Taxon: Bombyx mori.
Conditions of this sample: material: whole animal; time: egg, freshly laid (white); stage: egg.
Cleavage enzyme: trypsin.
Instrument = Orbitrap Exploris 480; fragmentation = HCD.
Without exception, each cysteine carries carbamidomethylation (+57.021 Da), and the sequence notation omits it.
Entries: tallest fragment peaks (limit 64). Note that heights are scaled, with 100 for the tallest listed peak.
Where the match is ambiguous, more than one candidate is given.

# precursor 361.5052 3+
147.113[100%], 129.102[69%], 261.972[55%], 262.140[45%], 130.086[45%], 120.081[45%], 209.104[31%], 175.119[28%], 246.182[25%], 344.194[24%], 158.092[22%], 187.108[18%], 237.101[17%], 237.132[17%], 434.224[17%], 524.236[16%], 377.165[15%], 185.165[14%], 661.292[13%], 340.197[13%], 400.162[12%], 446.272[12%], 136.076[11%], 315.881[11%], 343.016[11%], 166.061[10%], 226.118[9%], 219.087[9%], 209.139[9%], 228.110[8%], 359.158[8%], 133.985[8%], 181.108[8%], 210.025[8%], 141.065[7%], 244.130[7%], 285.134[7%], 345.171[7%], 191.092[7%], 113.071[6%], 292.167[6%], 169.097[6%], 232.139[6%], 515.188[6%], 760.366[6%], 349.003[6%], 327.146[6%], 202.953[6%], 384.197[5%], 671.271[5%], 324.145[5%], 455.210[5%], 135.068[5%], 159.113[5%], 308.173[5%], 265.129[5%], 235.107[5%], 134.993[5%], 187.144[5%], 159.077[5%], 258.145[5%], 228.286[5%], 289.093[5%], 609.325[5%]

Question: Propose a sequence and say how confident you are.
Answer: NAHVHFDDK
Probability: 99%

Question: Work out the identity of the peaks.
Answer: y1 at 147.113 | y2 at 262.140 | y3 at 377.165 | y4 at 524.236 | y5 at 661.292 | y6 at 760.366 | y1-H2O at 129.102 | y1-NH3 at 130.086 | y2-H2O at 244.130 | y3-H2O at 359.158 | a2 at 158.092 | internal-AHV at 308.173 | internal-HFD at 400.162 | internal-HFDD at 515.188 | immonium F at 120.081

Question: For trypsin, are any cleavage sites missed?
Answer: Count: 0.

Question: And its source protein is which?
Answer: Apolipophorins (A0A8R2AHC4), residues 3086 to 3094; it is shared, with other genes numbering 2.

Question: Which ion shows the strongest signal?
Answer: The peak at m/z 147.113 belongs to y1, i.e. the last residue (K), charge 1+.